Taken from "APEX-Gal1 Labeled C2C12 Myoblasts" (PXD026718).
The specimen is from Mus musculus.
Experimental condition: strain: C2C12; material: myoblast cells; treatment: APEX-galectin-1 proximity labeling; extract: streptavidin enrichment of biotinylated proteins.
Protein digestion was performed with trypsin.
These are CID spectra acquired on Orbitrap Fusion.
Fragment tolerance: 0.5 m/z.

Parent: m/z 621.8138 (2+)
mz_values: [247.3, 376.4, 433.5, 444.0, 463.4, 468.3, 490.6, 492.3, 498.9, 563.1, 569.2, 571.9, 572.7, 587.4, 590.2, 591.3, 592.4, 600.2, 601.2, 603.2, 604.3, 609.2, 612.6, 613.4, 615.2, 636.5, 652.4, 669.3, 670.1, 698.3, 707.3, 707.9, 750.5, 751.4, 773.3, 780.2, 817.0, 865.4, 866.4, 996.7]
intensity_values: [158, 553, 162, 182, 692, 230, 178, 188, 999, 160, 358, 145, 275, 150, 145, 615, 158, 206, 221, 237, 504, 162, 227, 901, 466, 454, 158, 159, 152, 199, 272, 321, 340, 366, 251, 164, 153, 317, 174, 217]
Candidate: VFMNC[Carbamidomethyl]QSK[TMT6plex] (prob. 0.99)
Chemical formula: C50[13C]4H88N13[15N]O15S2; Calculated mass: 1241.6100 Da; Precursor error: +2.5 ppm; Share of listed intensity explained: 43%; Bond coverage: 6 of 7; Species: Mus musculus; Precursor neutral mass: 1241.613 Da
Identified fragments:
247.3 b2
376.4 y1 or y4²⁺
433.5 y5²⁺
463.4 y2
492.3 b4
498.9 y6²⁺
572.7 y7²⁺
591.3 y3
592.4 y3 M+1
652.4 b5
751.4 y4
780.2 b6
865.4 y5
866.4 y5 M+1
996.7 y6